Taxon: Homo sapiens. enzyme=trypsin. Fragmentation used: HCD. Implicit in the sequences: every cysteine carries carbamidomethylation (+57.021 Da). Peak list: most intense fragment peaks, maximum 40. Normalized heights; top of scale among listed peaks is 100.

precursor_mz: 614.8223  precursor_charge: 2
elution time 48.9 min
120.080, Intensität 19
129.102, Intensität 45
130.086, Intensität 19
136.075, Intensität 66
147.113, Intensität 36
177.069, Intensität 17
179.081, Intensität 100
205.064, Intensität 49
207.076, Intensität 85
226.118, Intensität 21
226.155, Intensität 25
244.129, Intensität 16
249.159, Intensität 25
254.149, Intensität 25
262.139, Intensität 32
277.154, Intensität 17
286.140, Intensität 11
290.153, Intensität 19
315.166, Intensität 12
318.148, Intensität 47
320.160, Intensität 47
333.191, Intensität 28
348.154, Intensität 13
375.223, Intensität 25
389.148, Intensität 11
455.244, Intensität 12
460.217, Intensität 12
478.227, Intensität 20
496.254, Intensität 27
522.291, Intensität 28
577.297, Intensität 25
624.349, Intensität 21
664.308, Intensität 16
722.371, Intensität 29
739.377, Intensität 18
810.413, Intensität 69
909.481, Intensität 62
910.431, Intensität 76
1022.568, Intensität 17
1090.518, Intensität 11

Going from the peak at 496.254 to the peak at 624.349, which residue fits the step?
Taking the difference yields 128.095, in agreement with lysine (K), residue mass 128.095.

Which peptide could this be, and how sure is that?
(+43.01)-YLVADKYWK
P(correct): 99%

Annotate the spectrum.
- y1-H2O, 129.102
- y1-NH3, 130.086
- Imm-Y, 136.075
- y1, 147.113
- a1, 179.081
- b1, 207.076
- int DK, 244.129
- int VAD, 286.140
- int ADK, 315.166
- b2, 320.160
- y2, 333.191
- y7++, 455.244
- int ADKY, 478.227
- y3, 496.254
- y4, 624.349
- y5, 739.377
- y6, 810.413
- y7, 909.481
- y8, 1022.568
Further peaks fit a co-eluting peptide: M(+15.99)GIGMAEFLDK [z=2] - b2 205.064, y2 262.139, b3 318.148, y3 375.223, y4 522.291, y6 722.371, y8 910.431